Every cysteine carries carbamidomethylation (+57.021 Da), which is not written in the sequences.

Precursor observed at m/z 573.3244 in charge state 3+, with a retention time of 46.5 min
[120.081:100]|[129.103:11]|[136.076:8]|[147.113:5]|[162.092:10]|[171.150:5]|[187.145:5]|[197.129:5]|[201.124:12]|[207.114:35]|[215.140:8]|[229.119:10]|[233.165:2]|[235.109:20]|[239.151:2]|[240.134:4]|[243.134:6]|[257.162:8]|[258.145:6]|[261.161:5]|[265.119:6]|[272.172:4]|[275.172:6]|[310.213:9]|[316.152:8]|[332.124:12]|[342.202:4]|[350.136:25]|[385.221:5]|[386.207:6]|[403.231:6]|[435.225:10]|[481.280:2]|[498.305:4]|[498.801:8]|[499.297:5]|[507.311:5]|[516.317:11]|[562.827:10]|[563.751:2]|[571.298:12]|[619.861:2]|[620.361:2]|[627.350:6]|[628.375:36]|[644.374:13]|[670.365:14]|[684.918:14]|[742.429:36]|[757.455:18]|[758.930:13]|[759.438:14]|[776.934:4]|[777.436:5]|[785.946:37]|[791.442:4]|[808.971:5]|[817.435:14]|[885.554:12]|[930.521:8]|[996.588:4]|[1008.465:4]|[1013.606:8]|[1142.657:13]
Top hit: FSDIIEQKLQLQQK
Assignment confidence: very strong
Modifications: none | Calculated mass: 1716.9410 Da | Mass error: +6.0 ppm | Explained intensity: 76% | Bonds covered: 13 of 13 | Source protein: Protein FAM200C (FAM200C, Q8IZ13) | Position in protein: 579-592 | Observed mass: 1716.951 Da | Stretches of unproven order: none
Fragment matches: immonium F (120.081), y13++ (785.946), y12++ (742.429), y10++ (628.375), a2 (207.114), b3 (350.136), b2 (235.109), y6 (757.455), y11++ (684.918), y9 (1142.657), y5 (644.374), b3-H2O (332.124), internal DI-CO (201.124), y7 (885.554), y4 (516.317), y1-H2O (129.103), y9-H2O++ (562.827), internal DI (229.119), y8-NH3++ (498.801), internal IE-CO (215.140), y8 (1013.606), y2-H2O (257.162), internal SDI (316.152), y2-NH3 (258.145), y3-NH3 (386.207), internal IE (243.134), y3 (403.231), y2 (275.172), y5-NH3 (627.350), y1 (147.113), y3-H2O (385.221), y8++ (507.311), y13-NH3++ (777.436), y4-H2O (498.305), y8-NH3 (996.588), internal DII (342.202), y13-H2O++ (776.934), y10-NH3++ M+1 (620.361), y10-NH3++ (619.861)

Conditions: Organism(s): Homo sapiens. Protease for the digest: trypsin. MS/MS fragmentation: HCD.